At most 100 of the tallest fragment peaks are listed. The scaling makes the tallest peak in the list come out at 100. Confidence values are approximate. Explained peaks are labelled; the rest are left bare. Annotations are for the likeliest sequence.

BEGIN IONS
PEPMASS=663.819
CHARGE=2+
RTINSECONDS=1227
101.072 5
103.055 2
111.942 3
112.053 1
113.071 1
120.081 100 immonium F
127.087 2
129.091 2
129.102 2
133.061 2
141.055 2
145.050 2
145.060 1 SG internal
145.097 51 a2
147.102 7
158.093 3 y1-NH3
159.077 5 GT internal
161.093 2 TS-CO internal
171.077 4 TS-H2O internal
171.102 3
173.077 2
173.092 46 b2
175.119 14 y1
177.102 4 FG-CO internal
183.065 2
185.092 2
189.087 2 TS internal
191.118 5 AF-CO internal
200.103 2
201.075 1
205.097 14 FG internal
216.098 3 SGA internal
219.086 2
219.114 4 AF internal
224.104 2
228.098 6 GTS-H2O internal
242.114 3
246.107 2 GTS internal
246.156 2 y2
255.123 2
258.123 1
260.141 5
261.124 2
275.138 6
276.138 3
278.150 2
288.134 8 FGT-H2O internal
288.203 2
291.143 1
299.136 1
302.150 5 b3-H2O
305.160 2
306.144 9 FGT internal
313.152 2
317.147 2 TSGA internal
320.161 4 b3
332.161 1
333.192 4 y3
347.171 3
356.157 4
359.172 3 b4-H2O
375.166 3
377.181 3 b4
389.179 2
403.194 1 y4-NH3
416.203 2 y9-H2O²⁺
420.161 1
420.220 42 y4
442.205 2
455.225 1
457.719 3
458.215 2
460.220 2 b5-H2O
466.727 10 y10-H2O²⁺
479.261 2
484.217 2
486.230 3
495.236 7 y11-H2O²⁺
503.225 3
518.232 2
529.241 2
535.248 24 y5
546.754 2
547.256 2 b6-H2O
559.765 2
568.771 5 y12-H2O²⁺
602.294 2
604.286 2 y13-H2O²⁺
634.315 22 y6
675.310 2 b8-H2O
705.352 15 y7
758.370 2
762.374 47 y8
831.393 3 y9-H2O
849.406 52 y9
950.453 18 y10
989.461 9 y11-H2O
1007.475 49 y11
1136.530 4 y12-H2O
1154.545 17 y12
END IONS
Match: TAFGTSGAVDSSAR (secure, 99%)
PTMs: none | Bond coverage: 12 of 13 | From protein: SAM domain-containing protein (CHLRE_01g004550v5, A0A2K3E531) | Residues: 843-856 | Organism: Chlamydomonas reinhardtii | Measured neutral mass: 1325.623 Da

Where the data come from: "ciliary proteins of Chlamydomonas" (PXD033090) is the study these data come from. Species sampled: Chlamydomonas reinhardtii. Experimental condition: strain: 21gr (CC-1690, mt+); genotype: wild type; material: cilia. Cleavage enzyme: trypsin. Fragment spectra were generated by HCD and measured on Q Exactive HF.